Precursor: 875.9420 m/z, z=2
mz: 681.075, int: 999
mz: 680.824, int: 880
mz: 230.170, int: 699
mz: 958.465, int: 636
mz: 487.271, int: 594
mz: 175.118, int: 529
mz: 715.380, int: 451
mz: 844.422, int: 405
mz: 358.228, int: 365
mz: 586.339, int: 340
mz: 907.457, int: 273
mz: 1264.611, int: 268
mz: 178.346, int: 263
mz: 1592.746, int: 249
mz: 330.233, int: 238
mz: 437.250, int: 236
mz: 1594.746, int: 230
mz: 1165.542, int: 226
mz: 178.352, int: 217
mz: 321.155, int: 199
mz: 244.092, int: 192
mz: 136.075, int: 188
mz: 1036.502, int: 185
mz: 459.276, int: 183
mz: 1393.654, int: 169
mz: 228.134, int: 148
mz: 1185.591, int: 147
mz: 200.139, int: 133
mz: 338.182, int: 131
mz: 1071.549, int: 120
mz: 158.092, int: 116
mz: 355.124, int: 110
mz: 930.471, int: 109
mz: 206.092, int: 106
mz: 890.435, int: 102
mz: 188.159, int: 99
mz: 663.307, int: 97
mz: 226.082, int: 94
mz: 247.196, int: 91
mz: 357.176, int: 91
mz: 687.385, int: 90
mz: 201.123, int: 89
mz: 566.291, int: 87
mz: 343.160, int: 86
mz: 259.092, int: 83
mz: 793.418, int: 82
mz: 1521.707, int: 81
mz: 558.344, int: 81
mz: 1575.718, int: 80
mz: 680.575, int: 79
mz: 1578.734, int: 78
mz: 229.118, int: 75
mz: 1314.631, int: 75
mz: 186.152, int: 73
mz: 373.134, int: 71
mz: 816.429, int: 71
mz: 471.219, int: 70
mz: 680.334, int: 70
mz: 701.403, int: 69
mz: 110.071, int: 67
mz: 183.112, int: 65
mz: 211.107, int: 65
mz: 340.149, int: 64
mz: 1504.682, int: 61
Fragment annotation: 175.118 (y1 +R), 338.182 (y2 +Y), 437.250 (y3 +V), 566.291 (y4 +E), 680.334 (y5 +N), 793.418 (y6 +L), 907.457 (y7 +N), 1036.502 (y8 +E), 1165.542 (y9 +E), 1264.611 (y10 +V), 1393.654 (y11 +E), 358.228 (b1 +(tmt)-Q), 487.271 (b2 +E), 586.339 (b3 +V), 715.380 (b4 +E), 844.422 (b5 +E), 958.465 (b6 +N), 1071.549 (b7 +L), 1185.591 (b8 +N), 1314.631 (b9 +E), 158.092 (y1-NH3), 321.155 (y2-NH3), 663.307 (y5-NH3), 890.435 (y7-NH3), 330.233 (a1), 459.276 (a2), 558.344 (a3), 687.385 (a4), 816.429 (a5), 930.471 (a6), 200.139 (int. NL-CO), 201.123 (int. EV-CO), 211.107 (int. EV-H2O), 226.082 (int. EN-H2O), 228.134 (int. NL), 229.118 (int. EV), 244.092 (int. EN), 259.092 (int. EE), 343.160 (int. NEV), 355.124 (int. EEN-H2O), 357.176 (int. ENL), 373.134 (int. EEN), 471.219 (int. ENLN), 136.075 (Imm-Y), 230.170 (intact tag)
Top hit: (tmt)-QEVEENLNEVYR, probability 0.99
Precursor error: -2.4 ppm; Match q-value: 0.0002; Neutral mass: 1749.869 Da

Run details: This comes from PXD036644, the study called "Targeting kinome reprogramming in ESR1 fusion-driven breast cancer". Species listed for the study: Homo sapiens and Mus musculus. Recorded for this sample: material: patient-derived xenograft tumor; clinical group: ER-positive breast cancer; fraction: 05. Enzyme used for proteolysis: trypsin. Acquisition: HCD on LTQ Orbitrap.